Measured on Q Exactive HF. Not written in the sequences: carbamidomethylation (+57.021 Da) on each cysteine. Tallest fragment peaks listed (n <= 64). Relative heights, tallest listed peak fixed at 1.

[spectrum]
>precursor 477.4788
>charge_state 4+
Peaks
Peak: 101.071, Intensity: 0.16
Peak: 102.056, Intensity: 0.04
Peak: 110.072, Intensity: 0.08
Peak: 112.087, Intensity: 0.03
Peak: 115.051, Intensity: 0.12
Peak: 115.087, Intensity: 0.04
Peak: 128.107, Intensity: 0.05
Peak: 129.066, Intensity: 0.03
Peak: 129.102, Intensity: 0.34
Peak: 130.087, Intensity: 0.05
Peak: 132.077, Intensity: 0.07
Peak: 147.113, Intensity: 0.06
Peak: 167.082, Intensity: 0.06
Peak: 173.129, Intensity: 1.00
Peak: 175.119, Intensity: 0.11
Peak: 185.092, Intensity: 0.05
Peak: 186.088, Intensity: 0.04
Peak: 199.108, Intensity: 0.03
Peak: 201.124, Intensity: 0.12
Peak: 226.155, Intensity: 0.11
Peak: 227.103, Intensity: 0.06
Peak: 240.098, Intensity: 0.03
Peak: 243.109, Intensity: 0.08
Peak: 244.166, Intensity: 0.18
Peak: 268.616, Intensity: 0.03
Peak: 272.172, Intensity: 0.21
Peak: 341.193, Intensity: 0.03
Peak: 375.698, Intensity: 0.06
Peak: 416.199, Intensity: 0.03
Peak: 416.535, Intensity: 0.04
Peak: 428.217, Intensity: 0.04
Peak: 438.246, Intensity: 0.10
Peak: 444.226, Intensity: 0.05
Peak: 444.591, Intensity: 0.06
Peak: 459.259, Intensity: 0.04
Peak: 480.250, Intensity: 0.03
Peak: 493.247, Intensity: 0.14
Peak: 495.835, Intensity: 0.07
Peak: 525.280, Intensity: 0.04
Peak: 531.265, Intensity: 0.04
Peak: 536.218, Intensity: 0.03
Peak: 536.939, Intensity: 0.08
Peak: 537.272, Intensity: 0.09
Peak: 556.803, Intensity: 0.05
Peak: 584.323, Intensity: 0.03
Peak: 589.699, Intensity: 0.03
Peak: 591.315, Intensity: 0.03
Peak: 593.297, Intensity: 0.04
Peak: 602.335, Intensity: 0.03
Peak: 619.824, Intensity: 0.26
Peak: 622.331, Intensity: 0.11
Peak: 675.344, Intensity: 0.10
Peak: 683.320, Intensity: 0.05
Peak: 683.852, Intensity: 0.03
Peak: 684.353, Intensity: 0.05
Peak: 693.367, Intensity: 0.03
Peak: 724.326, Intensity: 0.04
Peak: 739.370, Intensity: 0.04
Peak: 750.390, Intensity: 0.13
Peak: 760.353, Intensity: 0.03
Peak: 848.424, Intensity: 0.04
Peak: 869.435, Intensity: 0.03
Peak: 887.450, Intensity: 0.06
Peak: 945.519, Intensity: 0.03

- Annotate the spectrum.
  147.11 (y1+ +K), 244.17 (y2+ +P), 459.26 (y5+ +SGA), 693.37 (y7+ +PH), 750.39 (y8+ +G), 375.70 (y8++), 887.45 (y9+ +H), 444.23 (y9++), 556.80 (y11++ +PK), 201.12 (b2+ +SL), 129.10 (y1-H2O+), 130.09 (y1-NH3+), 226.16 (y2-H2O+), 869.44 (y9-H2O+), 591.32 (y12-H3PO4++), 619.82 (y13-H3PO4++), 683.85 (y14-H3PO4++), 724.33 (y14-NH3++), 173.13 (a2+), 115.05 (int. GG), 129.07 (int. GA), 186.09 (int. GQ), 243.11 (int. GGQ), 101.07 (immonium Q), 110.07 (immonium H), 684.35 (y14-H3PO4++ iso1)

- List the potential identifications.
  SLGGQQGS(+79.97)PKHGPHSGAPK 0.99